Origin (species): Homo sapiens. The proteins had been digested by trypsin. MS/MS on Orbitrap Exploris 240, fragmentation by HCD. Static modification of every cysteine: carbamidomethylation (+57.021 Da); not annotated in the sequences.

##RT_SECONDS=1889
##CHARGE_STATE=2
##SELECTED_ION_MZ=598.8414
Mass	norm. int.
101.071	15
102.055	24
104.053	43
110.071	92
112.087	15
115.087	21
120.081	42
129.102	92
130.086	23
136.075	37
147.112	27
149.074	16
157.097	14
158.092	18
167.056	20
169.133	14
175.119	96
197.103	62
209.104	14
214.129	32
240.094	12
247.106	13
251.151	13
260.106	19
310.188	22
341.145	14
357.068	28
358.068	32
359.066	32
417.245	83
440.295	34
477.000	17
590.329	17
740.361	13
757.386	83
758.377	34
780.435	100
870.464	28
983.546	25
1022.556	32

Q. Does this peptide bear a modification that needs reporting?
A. No reportable modification.

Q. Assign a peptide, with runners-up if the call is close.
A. GRILPQDLER
Confidence in the match: 0.99
Lower-ranked matches: nothing close

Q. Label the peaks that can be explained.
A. 101.071 Imm-Q, 102.055 Imm-E, 112.087 Imm-R-NH3, 158.092 y1-NH3, 175.119 y1, 197.103 b2-NH3, 214.129 b2, 310.188 b3-NH3, 341.145 PQD internal, 417.245 y3, 440.295 b4, 590.329 precursor-NH3²⁺, 740.361 y6-NH3, 757.386 y6, 780.435 b7, 870.464 y7, 983.546 y8, 1022.556 b9

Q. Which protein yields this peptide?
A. Surfeit locus protein 6 (SURF6, O75683), residues 348 to 357.

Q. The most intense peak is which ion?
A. m/z 780.435 is b7: the first 7 residues (GRILPQD), charge 1+.

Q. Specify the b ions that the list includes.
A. b2, b4, b7 and b9.

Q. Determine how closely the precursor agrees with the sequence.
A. Error +0.8 ppm vs. calculated m/z 598.8409.